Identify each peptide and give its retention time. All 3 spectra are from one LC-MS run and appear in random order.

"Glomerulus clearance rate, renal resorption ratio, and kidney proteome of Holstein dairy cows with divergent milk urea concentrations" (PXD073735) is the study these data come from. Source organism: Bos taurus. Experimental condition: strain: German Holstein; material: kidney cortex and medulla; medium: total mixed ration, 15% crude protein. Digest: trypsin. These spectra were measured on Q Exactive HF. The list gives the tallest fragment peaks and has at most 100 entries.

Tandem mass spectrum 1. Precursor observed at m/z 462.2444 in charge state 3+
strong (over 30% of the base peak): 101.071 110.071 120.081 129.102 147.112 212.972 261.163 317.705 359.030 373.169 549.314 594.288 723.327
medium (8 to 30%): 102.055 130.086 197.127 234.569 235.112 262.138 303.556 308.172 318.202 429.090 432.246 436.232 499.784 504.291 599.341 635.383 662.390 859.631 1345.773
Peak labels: 147.112 = y(1), 262.138 = y(2), 594.288 = y(5), 723.327 = y(6), 308.172 = b(3), 436.232 = b(4), 549.314 = b(5), 662.390 = b(6), 129.102 = y(1)-H2O, 130.086 = y(1)-NH3, 373.169 = y(3)-NH3, 101.071 = imm Q, 102.055 = imm E, 110.071 = imm H, 120.081 = imm F
ID: GLHQLLEGFQDK (firm)
Recorded at 85.3 min

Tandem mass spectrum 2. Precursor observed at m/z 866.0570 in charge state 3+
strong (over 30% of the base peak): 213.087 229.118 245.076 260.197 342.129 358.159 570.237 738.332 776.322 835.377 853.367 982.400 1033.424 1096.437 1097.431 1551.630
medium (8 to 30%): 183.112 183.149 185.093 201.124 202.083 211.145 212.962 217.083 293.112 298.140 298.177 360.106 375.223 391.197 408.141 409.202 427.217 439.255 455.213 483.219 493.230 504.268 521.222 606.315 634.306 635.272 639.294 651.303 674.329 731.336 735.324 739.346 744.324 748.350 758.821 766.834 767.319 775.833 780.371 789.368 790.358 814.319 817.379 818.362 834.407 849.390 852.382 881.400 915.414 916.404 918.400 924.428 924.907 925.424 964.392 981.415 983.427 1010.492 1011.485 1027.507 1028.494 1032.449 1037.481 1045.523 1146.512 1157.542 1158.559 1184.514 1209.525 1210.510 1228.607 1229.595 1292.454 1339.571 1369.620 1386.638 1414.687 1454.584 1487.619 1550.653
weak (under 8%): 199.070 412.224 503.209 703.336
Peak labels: 260.197 = y(2), 375.223 = y(3), 504.268 = y(4), 651.303 = y(5), 738.332 = y(6), 853.367 = y(7), 982.400 = y(8), 1097.431 = y(9), 1210.510 = y(10), 1339.571 = y(11), 1454.584 = y(12), 1551.630 = y(13), 776.322 = y(13)^2, 881.400 = y(15)^2, 924.907 = y(16)^2, 1184.514 = y(20)^2, 229.118 = b(2), 358.159 = b(3), 521.222 = b(4), 634.306 = b(5), 748.350 = b(6), 835.377 = b(7), 1045.523 = b(9), 1386.638 = b(12), 918.400 = y(8)-CH4SO, 964.392 = y(8)-H2O, 1033.424 = y(9)-CH4SO, 1146.512 = y(10)-CH4SO, 744.324 = y(13)-CH4SO^2, 767.319 = y(13)-H2O^2, 849.390 = y(15)-CH4SO^2, 916.404 = y(16)-NH3^2, 503.209 = b(4)-H2O, 817.379 = b(7)-H2O, 818.362 = b(7)-NH3, 915.414 = b(8)-NH3, 1027.507 = b(9)-H2O, 1028.494 = b(9)-NH3, 1369.620 = b(12)-NH3, 201.124 = a(2), 493.230 = a(4), 606.315 = a(5), 183.149 = internal PL-CO, 185.093 = internal SP, 202.083 = internal NS, 211.145 = internal PL, 213.087 = internal PD, 217.083 = internal DE-CO, 245.076 = internal DE, 293.112 = internal EY, 298.177 = internal SPL, 342.129 = internal PDE, 360.106 = internal DEN[Deamidated], 391.197 = internal YLN, 408.141 = internal DEY, 455.213 = internal LPDE, 570.237 = internal PDEID
ID: LDEYLNSPLPDEIDEN[Deamidated]SM[Oxidation]EDIK (firm)
Recorded at 72.3 min

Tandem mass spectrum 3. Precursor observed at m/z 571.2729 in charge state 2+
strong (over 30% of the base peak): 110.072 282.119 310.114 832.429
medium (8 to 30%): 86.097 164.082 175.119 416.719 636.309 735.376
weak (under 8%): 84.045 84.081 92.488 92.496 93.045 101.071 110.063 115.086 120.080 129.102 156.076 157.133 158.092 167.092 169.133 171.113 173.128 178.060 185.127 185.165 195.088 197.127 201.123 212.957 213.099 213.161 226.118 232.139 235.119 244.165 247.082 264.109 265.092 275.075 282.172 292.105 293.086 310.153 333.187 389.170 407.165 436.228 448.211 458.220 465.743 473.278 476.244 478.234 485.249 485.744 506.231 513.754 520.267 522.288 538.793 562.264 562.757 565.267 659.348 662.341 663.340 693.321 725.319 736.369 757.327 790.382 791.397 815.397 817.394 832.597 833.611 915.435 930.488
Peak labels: 175.119 = y(1), 436.228 = y(3), 565.267 = y(4), 636.309 = y(5), 735.376 = y(6), 832.429 = y(7), 416.719 = y(7)^2, 485.249 = y(8)^2, 513.754 = y(9)^2, 310.114 = b(3), 407.165 = b(4), 506.231 = b(5), 158.092 = y(1)-NH3, 815.397 = y(7)-NH3, 476.244 = y(8)-H2O^2, 292.105 = b(3)-H2O, 293.086 = b(3)-NH3, 282.119 = a(3), 562.264 = parent-H2O^2, 562.757 = parent-NH3^2, 167.092 = internal GH-CO, 169.133 = internal PV-CO, 171.113 = internal VA, 195.088 = internal GH, 197.127 = internal PV, 235.119 = internal HP, 84.045 = imm E-H2O, 110.072 = imm H, 120.080 = imm F
ID: N[Deamidated]GHPVAENFR (firm)
Recorded at 29.1 min